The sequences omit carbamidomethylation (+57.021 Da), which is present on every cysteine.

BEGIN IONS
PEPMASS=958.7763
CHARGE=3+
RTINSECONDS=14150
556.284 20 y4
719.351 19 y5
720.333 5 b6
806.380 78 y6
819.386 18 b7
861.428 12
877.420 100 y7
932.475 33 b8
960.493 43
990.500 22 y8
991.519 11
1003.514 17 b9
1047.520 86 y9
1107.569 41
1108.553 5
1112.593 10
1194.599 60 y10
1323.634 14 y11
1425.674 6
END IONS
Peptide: FKDEAEVIAMSNDTEFGLASYFYAR
Reliability: 99%
PTMs: none | Molecular formula: C130H188N30O42S | Monoisotopic mass: 2873.3218 Da | Precursor mass error: -5.1 ppm | Share of listed intensity explained: 79% | Backbone bonds with an ion: 12 of 24 | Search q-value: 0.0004 | From protein: Glutarate-semialdehyde dehydrogenase (davD, Q88RC0) | Taxon: Pseudomonas putida | Residues the ladder does not order: F1-E6, M10-T14, F22-R25

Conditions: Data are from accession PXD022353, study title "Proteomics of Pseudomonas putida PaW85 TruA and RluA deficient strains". The specimen is from Pseudomonas putida KT2440. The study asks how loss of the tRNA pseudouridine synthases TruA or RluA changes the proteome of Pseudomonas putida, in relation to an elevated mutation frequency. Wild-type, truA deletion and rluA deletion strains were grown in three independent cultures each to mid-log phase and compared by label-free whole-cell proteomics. Sample conditions: strain: PaW85 (KT2440 isogenic); material: whole cells; genotype: wild type; medium: M9 glucose + casamino acids; time: mid-log phase. Digestion was done with trypsin. Instrument used: LTQ Orbitrap XL.